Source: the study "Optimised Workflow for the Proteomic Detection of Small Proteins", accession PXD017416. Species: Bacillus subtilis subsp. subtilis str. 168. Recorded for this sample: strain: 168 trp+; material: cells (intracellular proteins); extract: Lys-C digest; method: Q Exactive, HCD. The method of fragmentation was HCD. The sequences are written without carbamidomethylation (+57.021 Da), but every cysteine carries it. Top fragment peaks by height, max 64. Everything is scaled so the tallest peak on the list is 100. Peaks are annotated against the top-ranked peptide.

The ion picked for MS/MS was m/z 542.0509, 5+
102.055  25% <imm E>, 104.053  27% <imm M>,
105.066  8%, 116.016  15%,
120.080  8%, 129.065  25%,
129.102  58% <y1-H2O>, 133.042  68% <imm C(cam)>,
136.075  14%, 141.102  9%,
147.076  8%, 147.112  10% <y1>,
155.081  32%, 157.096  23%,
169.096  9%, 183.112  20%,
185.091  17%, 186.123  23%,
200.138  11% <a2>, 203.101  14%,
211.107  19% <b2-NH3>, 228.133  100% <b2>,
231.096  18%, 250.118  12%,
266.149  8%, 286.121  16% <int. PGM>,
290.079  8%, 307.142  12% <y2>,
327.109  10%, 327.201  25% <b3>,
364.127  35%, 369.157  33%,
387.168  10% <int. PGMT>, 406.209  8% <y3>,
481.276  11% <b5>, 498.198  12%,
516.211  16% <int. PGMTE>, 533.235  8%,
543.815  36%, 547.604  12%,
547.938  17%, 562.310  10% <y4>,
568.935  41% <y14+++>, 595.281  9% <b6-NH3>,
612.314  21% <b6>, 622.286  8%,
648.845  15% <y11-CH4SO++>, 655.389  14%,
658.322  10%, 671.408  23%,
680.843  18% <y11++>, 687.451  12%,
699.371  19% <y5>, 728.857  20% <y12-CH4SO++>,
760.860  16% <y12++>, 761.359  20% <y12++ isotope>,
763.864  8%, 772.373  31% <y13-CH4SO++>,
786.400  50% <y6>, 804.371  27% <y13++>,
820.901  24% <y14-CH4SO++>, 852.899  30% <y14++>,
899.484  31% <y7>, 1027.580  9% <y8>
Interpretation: LNVPGMTECPSCGEM[Oxidation]KLSHRVCK (prob. 99%)
Formula: C109H184N34O36S5 | Theoretical neutral mass: 2705.2216 Da | Precursor error: -1.3 ppm | Backbone bonds with an ion: 16 of 22 | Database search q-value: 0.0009 | From protein: Large ribosomal subunit protein bL32 (rpmF, O34687)